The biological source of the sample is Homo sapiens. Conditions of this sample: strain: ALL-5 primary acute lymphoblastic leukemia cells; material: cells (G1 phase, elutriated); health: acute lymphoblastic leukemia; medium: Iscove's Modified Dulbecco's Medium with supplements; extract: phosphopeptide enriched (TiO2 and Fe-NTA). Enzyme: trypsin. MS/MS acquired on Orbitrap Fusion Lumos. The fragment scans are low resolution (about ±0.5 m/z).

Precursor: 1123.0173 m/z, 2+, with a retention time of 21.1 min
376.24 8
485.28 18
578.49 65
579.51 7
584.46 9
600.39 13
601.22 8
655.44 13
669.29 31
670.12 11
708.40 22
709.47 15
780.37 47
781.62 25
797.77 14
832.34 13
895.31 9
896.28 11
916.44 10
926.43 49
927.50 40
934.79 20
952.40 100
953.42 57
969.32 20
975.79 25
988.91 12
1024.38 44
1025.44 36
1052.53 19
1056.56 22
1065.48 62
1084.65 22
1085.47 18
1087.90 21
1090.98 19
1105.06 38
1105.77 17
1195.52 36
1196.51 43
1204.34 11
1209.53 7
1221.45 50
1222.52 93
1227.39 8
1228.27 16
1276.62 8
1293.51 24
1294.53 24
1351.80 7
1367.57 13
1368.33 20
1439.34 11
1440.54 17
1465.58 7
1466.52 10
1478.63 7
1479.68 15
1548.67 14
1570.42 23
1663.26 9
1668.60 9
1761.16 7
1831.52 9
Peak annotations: y1 (376.24), y3 (578.49), y5 (780.37), y7 (952.40), y10 (1221.45), y13 (1478.63), b4 (600.39), b8 (1024.38), b11 (1293.51), b13 (1465.58), b5-H3PO4 (669.29), b8-H3PO4 (926.43), b11-H3PO4 (1195.52), b11-NH3 (1276.62), b13-H3PO4 (1367.57), b7 or y6 (895.31), y3 iso1 (579.51), b5-H3PO4 iso1 (670.12), y7 iso1 (953.42), b8 iso1 (1025.44), b11 iso1 (1294.53)
Sequences that fit:
1. [TMT6plex]-AGLES[Phospho]GAEPGDGDSDTTK[TMT6plex] (confidence 0.90)
PTMs: a TMT 6/10/11-plex tag on the N-terminus, phosphorylation on S5 and a TMT 6/10/11-plex tag on K18; Explained intensity: 43%; Bonds covered: 7 of 17; From protein: H/ACA ribonucleoprotein complex subunit DKC1 (DKC1, O60832); Protein positions: 481-498; Species: Homo sapiens; Observed mass: 2244.020 Da; Order taken from the database: A1-E4, G6-E8, P9-D11, G12-D13, S14-D15